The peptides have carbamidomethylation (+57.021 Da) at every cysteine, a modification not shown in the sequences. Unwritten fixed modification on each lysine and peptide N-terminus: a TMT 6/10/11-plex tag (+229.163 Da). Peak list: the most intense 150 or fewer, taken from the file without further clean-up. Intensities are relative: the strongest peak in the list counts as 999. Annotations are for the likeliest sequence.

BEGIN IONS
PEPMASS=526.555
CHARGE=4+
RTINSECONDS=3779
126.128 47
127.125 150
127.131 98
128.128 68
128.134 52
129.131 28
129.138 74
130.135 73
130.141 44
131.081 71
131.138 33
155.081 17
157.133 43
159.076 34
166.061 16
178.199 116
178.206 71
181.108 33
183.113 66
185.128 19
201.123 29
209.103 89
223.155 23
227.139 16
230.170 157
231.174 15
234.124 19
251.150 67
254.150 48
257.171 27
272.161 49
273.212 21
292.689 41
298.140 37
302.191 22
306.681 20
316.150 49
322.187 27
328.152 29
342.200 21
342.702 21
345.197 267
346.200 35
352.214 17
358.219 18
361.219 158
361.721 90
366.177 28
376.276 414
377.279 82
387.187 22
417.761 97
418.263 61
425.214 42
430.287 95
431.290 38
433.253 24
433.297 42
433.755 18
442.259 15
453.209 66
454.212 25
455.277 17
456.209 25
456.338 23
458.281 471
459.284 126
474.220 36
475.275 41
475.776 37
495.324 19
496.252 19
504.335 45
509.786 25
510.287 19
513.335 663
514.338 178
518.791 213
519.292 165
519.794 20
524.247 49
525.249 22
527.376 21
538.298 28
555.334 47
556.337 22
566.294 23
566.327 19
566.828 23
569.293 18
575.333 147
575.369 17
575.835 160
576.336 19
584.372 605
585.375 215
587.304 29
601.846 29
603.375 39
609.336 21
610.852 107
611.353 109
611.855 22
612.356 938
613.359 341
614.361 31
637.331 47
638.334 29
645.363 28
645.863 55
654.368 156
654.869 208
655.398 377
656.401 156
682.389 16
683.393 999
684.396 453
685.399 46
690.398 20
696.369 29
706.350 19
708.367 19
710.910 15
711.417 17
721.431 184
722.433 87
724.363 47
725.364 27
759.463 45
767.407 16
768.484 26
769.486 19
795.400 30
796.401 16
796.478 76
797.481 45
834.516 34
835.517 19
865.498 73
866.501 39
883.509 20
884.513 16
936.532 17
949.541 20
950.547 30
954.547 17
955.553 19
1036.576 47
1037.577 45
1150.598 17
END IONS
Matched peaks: 376.276 y1 | 513.335 y2 | 257.171 y2^2 | 584.372 y3 | 292.689 y3^2 | 721.431 y4 | 361.219 y4^2 | 834.516 y5 | 417.761 y5^2 | 949.541 y6 | 475.275 y6^2 | 1036.576 y7 | 518.791 y7^2 | 575.333 y8^2 | 610.852 y9^2 | 654.368 y10^2 | 710.910 y11^2 | 345.197 b1 | 458.281 b2 | 555.334 b3 | 612.356 b4 | 683.393 b5 | 796.478 b6 | 883.509 b7 | 954.547 b8 | 495.324 y2-H2O | 509.786 y7-H2O^2 | 566.327 y8-H2O^2 | 601.846 y9-H2O^2 | 645.363 y10-H2O^2 | 865.498 b7-H2O | 936.532 b8-H2O | 430.287 a2 | 655.398 a5 | 768.484 a6 | 131.081 int. SA-CO | 155.081 int. PG | 157.133 int. AL-CO | 159.076 int. SA | 181.108 int. HA-CO | 183.113 int. LS-H2O | 185.128 int. AL | 201.123 int. LS | 209.103 int. HA | 223.155 int. LH-CO | 251.150 int. LH | 254.150 int. ALS-H2O | 272.161 int. ALS | 298.140 int. LSD-H2O | 316.150 int. LSD | 322.187 int. LHA | 366.177 int. DLH | 387.187 int. ALSD | 453.209 int. SDLH | 230.170 whole tag | 126.128 reporter | 127.125 reporter | 127.131 reporter | 128.128 reporter | 128.134 reporter | 129.131 reporter | 129.138 reporter | 130.135 reporter | 130.141 reporter | 131.138 reporter | 231.174 whole tag M+1 | 346.200 b1 M+1 | 361.721 y4^2 M+1 | 377.279 y1 M+1 | 418.263 y5^2 M+1 | 431.290 a2 M+1 | 454.212 int. SDLH M+1 | 459.284 b2 M+1 | 475.776 y6^2 M+1 | 510.287 y7-H2O^2 M+1 | 514.338 y2 M+1 | 519.292 y7^2 M+1 | 519.794 y7^2 M+2 | 556.337 b3 M+1 | 566.828 y8-H2O^2 M+1 | 575.835 y8^2 M+1 | 576.336 y8^2 M+2 | 585.375 y3 M+1 | 611.353 y9^2 M+1 | 611.855 y9^2 M+2 | 613.359 b4 M+1 | 614.361 b4 M+2 | 654.869 y10^2 M+1 | 656.401 a5 M+1 | 684.396 b5 M+1 | 685.399 b5 M+2 | 711.417 y11^2 M+1 | 722.433 y4 M+1 | 769.486 a6 M+1 | 797.481 b6 M+1 | 835.517 y5 M+1 | 866.501 b7-H2O M+1 | 884.513 b7 M+1 | 955.553 b8 M+1 | 1037.577 y7 M+1
Match: DLPGALSALSDLHAHK
Reliability: firm, 99%
Close rivals: -
Modified residues: only the fixed ones | Chemical formula: C88[13C]8H157N23[15N]2O27 | Bonds covered: 15 of 15 | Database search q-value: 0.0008 | Termini: one end was not made by the enzyme

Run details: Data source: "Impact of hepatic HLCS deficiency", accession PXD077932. Sample from Mus musculus. The sample: run type: fraction series; material: liver; genotype: Hlcs floxed; time: 24 h fasted; tmt mix: eGFP-injected control and iCre-injected Hlcs liver knockout; fraction: 12. enzyme=trypsin. The spectra come from Orbitrap Fusion Lumos, and fragmentation was by HCD.